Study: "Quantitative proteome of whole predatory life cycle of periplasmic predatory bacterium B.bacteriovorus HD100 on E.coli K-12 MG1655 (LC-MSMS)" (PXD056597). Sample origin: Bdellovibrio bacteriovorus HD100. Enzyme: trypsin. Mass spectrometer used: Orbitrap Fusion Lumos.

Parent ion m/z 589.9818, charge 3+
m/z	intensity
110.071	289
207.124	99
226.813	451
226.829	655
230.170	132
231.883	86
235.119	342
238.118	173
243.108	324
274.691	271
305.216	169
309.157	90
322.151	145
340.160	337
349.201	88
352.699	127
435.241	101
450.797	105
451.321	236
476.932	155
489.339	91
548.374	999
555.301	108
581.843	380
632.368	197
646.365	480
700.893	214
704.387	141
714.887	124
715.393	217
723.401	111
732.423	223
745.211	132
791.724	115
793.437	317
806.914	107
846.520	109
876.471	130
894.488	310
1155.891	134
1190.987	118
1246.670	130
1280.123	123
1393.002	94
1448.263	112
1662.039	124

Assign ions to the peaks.
243.11 = y2; 340.16 = y3; 450.80 = b2^2; 581.84 = b4^2; 646.37 = b5^2; 714.89 = b6^2; 322.15 = y3-H2O; 110.07 = imm(H); 305.22 = cleaved tag

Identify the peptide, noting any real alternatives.
[TMTpro]-K[TMTpro]YFDEHPHS
Match probability: 98%